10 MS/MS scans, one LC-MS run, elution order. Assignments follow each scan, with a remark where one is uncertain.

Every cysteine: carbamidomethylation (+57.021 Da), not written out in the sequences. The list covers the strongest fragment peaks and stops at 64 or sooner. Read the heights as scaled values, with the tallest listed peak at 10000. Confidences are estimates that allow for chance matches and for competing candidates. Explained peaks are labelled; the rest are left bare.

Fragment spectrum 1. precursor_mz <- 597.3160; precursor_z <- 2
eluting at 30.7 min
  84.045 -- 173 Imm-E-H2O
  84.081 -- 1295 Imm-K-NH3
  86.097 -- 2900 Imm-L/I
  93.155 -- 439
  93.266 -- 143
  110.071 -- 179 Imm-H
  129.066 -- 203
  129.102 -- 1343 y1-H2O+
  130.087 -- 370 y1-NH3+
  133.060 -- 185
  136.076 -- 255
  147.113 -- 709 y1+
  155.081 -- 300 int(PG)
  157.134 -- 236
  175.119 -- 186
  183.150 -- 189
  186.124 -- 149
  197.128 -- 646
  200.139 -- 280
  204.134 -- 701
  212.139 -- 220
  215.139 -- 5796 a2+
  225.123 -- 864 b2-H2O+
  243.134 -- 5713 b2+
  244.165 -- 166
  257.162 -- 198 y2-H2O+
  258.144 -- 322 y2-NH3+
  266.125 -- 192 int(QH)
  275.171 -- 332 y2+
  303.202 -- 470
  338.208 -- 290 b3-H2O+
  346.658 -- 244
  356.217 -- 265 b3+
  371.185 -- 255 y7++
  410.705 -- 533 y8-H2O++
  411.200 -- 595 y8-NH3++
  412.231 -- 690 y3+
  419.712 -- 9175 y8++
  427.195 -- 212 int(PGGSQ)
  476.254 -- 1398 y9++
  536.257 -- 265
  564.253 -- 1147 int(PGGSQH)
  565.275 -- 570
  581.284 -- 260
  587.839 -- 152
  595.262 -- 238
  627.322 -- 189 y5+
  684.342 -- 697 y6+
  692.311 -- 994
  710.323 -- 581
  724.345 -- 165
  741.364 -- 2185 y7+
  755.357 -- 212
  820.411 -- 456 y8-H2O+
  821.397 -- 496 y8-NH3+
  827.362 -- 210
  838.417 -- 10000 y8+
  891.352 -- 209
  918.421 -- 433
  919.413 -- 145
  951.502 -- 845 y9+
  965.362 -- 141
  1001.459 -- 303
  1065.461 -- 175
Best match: EILPGGSQHQK [99%]

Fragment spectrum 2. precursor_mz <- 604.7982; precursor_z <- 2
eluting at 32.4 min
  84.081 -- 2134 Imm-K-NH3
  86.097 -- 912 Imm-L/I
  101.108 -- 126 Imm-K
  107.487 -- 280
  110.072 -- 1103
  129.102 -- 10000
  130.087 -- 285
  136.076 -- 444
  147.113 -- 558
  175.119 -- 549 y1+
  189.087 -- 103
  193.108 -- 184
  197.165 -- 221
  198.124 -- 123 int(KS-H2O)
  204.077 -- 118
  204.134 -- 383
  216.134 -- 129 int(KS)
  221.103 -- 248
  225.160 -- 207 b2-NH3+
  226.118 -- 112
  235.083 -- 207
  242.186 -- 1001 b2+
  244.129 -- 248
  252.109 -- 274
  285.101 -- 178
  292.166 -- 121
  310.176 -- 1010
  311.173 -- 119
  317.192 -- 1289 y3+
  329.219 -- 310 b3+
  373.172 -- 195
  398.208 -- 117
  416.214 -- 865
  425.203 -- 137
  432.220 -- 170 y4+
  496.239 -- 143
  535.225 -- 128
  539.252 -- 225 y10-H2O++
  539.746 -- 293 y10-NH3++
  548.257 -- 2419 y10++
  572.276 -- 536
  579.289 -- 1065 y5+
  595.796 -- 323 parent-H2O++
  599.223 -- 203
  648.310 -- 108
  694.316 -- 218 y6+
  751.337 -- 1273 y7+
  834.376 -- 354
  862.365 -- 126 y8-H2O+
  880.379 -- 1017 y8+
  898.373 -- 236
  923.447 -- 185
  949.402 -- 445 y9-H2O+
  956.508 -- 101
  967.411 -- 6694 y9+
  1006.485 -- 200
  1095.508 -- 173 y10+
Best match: IKSEGDFDAAR [99%]

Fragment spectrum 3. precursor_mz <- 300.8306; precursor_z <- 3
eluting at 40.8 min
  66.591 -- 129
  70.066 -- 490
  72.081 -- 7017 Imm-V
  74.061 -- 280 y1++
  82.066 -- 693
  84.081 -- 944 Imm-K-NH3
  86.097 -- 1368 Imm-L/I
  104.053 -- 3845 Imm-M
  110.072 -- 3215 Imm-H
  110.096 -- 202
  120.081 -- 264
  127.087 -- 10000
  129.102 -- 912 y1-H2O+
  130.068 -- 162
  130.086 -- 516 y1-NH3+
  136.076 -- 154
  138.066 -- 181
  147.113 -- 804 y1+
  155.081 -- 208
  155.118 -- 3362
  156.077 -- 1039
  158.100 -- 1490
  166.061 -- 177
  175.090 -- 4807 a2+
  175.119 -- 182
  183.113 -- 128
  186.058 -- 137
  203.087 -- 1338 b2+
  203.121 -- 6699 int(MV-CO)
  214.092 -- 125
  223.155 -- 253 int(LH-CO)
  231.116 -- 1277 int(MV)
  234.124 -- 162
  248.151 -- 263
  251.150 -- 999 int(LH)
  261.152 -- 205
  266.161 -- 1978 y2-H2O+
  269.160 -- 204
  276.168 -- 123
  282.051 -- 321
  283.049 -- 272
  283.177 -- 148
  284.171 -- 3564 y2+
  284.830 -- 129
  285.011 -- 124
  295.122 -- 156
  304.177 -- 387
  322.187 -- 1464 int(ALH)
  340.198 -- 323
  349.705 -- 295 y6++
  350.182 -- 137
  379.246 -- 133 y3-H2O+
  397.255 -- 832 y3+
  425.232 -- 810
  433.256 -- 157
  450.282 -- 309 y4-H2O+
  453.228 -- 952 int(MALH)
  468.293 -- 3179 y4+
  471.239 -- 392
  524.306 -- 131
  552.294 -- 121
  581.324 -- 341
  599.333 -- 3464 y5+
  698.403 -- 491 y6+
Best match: AMVMALHK [99%]

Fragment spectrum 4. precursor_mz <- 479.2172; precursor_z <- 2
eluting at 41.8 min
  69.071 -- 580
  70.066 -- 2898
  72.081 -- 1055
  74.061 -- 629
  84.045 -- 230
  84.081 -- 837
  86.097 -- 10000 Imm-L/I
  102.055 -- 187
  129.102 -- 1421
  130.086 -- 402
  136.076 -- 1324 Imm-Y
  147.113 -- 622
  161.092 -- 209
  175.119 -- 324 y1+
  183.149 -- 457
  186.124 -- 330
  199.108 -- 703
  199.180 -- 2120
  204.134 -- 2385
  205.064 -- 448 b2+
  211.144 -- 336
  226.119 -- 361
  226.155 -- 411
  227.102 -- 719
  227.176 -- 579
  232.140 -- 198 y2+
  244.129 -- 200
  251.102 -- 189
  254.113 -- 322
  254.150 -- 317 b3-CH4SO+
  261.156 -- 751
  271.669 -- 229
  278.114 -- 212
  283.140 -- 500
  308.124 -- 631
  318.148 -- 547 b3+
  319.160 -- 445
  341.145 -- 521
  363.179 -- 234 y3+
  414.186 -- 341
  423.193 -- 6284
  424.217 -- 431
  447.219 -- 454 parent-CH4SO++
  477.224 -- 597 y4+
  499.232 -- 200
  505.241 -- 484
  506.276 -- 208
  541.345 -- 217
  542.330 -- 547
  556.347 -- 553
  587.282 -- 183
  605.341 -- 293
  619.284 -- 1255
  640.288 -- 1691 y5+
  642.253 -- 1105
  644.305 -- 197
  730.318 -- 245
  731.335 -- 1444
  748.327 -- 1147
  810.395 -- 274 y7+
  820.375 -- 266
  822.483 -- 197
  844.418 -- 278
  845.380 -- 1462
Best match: M(ox)GIYNMGR [99%]
Likely also present: IPENWDGK, 2+, precursor 479.73. Ions: 147.113 [y1+]; 204.134 [y2+]; 211.144 [b2+]; 319.160 [y3+]; 505.241 [y4+]; 619.284 [y5+]; 748.327 [y6+]; 845.380 [y7+]

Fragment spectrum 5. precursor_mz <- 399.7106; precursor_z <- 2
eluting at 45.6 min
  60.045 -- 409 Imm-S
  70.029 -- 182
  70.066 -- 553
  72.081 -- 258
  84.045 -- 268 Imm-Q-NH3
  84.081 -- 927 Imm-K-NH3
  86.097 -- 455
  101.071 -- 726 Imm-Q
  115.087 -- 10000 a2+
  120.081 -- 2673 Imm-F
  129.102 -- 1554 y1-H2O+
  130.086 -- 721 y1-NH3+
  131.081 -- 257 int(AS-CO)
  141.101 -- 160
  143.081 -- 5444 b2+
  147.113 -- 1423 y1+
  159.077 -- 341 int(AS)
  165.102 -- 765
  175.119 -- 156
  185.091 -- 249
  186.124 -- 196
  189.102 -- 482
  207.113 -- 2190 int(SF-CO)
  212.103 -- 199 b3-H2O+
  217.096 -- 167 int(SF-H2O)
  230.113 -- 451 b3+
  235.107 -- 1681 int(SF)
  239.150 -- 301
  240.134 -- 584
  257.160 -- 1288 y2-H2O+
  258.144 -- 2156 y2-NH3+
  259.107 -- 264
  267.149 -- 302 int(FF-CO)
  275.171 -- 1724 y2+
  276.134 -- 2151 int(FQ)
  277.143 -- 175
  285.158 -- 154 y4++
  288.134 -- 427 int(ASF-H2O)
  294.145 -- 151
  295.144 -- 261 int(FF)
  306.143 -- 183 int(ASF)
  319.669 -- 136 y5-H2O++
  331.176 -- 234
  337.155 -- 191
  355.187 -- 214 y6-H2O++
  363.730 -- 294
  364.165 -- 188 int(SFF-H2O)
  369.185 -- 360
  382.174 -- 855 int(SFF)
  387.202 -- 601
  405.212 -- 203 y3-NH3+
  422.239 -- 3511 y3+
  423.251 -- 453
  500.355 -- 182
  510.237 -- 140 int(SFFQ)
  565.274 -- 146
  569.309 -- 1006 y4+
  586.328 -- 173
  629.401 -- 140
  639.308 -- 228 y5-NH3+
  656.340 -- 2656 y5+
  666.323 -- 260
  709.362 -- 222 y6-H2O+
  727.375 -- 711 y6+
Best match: AASFFQK [99%]

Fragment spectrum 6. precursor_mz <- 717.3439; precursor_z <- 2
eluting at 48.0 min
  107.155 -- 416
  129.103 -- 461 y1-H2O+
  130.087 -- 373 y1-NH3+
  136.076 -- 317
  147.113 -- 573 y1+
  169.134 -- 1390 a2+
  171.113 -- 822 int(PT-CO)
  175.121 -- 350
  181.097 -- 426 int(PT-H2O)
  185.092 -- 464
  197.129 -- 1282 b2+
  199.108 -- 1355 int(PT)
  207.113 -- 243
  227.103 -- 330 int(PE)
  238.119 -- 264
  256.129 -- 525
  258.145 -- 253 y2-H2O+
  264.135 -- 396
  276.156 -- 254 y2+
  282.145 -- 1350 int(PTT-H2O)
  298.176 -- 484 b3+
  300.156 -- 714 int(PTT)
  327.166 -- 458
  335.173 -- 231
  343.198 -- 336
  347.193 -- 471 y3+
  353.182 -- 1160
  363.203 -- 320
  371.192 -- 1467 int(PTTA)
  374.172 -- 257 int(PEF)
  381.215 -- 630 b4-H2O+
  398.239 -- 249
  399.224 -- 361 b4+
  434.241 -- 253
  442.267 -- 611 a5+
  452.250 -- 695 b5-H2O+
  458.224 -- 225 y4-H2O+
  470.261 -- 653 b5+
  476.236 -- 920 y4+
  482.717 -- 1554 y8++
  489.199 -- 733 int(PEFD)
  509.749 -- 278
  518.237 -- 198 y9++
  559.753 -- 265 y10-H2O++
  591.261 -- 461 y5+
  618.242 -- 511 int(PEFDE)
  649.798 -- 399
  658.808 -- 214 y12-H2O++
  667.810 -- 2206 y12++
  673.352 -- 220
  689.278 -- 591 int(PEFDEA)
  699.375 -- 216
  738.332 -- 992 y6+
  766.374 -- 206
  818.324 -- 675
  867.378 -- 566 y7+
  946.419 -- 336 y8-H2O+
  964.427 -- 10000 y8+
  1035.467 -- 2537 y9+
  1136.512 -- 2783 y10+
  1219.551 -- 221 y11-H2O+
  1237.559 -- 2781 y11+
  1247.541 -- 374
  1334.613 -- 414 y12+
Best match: VPTTAPEFDEAEK [99%]

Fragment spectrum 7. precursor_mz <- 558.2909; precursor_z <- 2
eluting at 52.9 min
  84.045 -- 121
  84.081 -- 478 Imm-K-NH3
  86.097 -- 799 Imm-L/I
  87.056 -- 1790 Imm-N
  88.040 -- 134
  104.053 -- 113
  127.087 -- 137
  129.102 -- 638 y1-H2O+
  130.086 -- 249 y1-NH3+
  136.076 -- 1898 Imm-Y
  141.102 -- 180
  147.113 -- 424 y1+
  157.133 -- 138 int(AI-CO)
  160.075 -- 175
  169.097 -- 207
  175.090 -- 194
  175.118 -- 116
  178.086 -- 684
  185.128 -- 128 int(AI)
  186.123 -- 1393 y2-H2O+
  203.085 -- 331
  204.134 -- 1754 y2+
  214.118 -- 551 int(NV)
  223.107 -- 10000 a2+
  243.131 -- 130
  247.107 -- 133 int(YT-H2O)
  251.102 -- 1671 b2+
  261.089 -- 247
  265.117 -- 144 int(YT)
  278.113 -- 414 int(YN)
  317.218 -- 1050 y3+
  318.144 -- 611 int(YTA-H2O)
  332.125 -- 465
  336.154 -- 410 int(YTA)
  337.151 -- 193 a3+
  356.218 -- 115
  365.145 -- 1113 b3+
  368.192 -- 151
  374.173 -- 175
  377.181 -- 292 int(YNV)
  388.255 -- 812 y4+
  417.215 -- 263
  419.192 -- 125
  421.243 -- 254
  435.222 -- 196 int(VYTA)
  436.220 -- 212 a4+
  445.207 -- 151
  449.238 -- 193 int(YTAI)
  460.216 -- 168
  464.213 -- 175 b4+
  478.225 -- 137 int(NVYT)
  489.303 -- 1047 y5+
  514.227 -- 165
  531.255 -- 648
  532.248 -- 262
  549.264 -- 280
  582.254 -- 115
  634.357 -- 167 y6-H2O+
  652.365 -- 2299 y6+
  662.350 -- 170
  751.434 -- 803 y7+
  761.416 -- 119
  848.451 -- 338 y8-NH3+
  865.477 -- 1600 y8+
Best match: SYNVYTAIGK [99%]

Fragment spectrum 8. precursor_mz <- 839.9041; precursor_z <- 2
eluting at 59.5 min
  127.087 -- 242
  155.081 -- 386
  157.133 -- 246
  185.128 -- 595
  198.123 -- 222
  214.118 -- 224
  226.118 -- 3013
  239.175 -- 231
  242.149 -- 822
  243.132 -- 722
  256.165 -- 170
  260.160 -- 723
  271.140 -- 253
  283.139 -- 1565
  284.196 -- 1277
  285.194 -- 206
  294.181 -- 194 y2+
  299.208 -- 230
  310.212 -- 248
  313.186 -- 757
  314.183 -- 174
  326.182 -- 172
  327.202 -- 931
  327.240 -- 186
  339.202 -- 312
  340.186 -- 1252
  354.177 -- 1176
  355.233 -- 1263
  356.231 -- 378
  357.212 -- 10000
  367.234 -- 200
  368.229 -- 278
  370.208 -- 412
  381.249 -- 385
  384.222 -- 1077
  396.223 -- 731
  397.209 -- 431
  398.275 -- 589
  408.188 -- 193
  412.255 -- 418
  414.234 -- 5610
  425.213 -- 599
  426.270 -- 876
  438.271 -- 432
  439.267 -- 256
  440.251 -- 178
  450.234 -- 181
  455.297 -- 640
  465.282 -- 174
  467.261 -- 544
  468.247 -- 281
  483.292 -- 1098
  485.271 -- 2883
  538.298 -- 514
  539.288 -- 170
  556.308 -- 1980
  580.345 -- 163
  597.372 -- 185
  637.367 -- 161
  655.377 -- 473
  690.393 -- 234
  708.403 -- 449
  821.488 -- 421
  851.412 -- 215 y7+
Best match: QDGSQAQLGEELEFK [60%]

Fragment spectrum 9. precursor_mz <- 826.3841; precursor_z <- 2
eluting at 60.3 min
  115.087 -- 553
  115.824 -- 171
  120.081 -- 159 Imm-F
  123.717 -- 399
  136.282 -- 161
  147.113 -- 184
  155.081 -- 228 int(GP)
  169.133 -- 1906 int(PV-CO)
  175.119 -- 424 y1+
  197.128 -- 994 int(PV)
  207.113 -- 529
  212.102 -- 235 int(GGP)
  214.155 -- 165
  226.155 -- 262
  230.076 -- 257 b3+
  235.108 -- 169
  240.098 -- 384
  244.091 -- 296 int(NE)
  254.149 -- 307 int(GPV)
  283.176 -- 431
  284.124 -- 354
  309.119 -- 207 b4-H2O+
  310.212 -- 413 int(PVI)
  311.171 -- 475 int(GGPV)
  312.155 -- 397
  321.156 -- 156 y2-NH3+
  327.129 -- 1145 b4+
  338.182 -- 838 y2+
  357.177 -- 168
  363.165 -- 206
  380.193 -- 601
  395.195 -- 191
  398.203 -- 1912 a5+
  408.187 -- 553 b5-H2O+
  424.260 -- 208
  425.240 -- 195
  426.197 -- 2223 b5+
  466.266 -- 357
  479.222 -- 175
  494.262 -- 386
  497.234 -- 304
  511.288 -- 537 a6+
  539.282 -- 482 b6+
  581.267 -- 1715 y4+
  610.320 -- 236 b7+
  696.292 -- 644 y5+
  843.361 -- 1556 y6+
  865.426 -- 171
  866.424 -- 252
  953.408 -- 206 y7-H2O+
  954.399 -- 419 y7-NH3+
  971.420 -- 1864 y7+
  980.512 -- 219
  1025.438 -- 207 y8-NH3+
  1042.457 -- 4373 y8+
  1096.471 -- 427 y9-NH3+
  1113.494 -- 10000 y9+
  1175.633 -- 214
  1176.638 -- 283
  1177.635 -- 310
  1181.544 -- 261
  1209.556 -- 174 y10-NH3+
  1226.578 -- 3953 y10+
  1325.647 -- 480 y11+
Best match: DGGPVIAAQFDNEYR [90%]

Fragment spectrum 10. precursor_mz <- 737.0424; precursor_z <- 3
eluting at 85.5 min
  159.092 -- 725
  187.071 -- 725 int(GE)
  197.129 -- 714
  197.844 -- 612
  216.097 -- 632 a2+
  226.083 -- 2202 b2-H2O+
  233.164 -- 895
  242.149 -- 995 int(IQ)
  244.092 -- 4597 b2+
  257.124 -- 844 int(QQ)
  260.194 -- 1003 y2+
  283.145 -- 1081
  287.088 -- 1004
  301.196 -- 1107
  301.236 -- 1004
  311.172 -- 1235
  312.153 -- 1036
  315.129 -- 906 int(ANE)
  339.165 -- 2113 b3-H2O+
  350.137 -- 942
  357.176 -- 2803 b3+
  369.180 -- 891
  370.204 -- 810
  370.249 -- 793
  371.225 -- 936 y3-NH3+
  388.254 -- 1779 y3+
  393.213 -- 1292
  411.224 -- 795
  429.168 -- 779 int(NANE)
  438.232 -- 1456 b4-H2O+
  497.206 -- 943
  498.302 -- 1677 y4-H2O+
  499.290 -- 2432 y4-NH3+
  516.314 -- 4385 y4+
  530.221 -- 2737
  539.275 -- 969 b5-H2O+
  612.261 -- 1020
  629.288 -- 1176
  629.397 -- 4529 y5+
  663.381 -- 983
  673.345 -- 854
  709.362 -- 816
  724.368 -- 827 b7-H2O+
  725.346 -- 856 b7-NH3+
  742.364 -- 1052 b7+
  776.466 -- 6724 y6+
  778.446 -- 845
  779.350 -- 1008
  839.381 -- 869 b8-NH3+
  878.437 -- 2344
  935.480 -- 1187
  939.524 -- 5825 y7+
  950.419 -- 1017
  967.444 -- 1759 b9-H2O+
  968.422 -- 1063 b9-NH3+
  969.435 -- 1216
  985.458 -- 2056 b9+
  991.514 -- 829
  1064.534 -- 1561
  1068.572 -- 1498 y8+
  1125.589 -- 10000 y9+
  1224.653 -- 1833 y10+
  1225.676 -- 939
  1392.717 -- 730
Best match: ENLVTNANEVGEYFIQQLK [99%]

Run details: The sample was prepared from Segatella baroniae B14. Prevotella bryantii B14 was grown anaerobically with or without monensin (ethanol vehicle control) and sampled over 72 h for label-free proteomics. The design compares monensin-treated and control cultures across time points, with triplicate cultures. Sample conditions: strain: B14; material: cells; medium: M2-B. The enzyme used for digestion was trypsin. Instrument: Q Exactive HF; fragmentation: HCD.